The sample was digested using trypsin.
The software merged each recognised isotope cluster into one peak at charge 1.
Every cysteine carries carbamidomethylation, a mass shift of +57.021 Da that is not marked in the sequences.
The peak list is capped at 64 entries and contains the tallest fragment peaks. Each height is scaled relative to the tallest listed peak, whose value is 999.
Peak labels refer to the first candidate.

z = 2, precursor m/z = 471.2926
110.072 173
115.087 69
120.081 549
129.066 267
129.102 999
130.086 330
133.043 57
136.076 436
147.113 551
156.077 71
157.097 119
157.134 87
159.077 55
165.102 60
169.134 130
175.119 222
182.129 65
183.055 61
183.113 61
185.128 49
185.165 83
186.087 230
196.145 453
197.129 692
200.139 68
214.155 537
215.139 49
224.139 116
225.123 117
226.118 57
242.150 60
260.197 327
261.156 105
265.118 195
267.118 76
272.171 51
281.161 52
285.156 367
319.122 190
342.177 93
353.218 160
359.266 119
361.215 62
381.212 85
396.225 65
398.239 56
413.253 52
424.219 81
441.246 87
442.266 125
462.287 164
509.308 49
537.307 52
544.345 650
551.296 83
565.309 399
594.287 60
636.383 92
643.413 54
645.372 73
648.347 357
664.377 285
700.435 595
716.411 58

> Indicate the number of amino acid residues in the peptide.
Peptide length = 9 residues.

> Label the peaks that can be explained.
147.113,y1+ +K
260.197,y2+ +I
359.266,y3+ +V
544.345,y5+ +GQ
643.413,y6+ +V
700.435,y7+ +G
242.150,b2+ +QI
398.239,b4+ +GV
129.102,y1-H2O+
130.086,y1-NH3+
224.139,b2-H2O+
225.123,b2-NH3+
281.161,b3-H2O+
381.212,b4-NH3+
565.309,b6-H2O+
664.377,b7-H2O+
214.155,a2+
462.287,p-H2O++
285.156,int VGQ
342.177,int GVGQ

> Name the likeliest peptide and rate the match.
1. QIGVGQVIK (0.99)

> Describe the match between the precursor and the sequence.
Theoretical m/z = 471.2926, thus error = +0.1 ppm.

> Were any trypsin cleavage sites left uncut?
The peptide contains none.

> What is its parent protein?
peptidylprolyl isomerase (LOC118277063, A0A9R0DFR9, Spodoptera frugiperda), residues 73 to 81; it is shared, with other genes numbering 2.